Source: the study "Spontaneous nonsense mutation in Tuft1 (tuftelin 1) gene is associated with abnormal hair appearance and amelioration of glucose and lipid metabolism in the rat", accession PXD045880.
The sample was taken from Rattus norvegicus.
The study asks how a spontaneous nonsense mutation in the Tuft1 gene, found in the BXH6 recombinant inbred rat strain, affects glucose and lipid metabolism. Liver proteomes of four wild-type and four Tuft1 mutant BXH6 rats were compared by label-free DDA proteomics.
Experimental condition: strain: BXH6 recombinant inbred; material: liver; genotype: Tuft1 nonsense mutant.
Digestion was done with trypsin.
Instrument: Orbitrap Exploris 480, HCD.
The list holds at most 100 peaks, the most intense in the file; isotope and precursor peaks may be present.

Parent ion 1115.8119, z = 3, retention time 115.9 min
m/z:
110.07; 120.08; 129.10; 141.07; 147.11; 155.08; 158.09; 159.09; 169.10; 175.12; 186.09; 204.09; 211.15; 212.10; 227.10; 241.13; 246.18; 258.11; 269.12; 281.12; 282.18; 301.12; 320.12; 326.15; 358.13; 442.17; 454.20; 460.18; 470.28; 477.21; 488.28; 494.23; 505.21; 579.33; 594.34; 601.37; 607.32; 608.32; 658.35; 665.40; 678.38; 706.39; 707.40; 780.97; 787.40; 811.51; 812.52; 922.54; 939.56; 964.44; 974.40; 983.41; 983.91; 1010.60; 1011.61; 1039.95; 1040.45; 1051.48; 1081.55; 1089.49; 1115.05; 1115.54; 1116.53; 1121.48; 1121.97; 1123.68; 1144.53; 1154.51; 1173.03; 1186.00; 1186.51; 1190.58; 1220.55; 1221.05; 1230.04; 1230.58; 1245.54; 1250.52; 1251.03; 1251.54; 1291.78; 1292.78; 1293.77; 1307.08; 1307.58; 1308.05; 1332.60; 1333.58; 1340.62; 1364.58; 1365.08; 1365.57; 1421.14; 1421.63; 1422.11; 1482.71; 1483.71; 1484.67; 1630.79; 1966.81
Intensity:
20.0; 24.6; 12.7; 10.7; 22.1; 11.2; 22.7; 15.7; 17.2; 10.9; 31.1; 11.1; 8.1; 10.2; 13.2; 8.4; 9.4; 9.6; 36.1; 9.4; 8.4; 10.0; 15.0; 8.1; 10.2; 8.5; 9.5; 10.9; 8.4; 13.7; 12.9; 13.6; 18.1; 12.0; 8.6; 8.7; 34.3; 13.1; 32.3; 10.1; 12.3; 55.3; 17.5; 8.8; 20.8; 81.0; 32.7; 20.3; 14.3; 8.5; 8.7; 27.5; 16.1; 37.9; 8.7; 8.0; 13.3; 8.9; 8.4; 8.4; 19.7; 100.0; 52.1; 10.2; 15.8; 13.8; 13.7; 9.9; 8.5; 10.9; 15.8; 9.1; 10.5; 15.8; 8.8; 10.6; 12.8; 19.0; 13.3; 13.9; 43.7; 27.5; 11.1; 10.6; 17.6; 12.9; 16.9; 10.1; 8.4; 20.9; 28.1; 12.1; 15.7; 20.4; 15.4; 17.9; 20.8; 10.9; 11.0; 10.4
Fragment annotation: 147.11 y1 +K, 246.18 y2 +V, 658.35 y5 +PEW, 787.40 y6 +E, 1144.53 y10, 983.41 y17²⁺, 1039.95 y18²⁺ +I, 1121.48 y19²⁺ +Y, 1186.00 y20²⁺ +E, 1250.52 y21²⁺ +E, 1307.08 y22²⁺ +L, 1364.58 y23²⁺ +D, 1421.14 y24²⁺ +I, 186.09 b2 +NA, 301.12 b3 +D, 358.13 b4 +G, 505.21 b5 +F, 129.10 y1-H2O, 974.40 y17-H2O²⁺, 158.09 a2, 477.21 a5, 320.12 int. DGF, 110.07 immonium H, 120.08 immonium F, 159.09 immonium W, 983.91 y17²⁺ M+1, 1040.45 y18²⁺ M+1, 1121.97 y19²⁺ M+1, 1307.58 y22²⁺ M+1, 1365.08 y23²⁺ M+1, 1365.57 y23²⁺ M+2, 1421.63 y24²⁺ M+1
Peptide: NADGFIDLEEYIGDM[Oxidation]YSHDGNADEPEWVK
Match confidence: near certain
Molecular formula: C146H205N35O54S; Theoretical neutral mass: 3344.4092 Da; Precursor error: +1.4 ppm; Share of listed intensity explained: 32%; Backbone bonds with an ion: 16 of 28; From protein: Calumenin (Calu, A6IEC6); Protein's organism: Rattus norvegicus; Measured neutral mass: 3344.414 Da; Residues the ladder does not order: N1-A2, G13-D19, G20-D23, P25-W27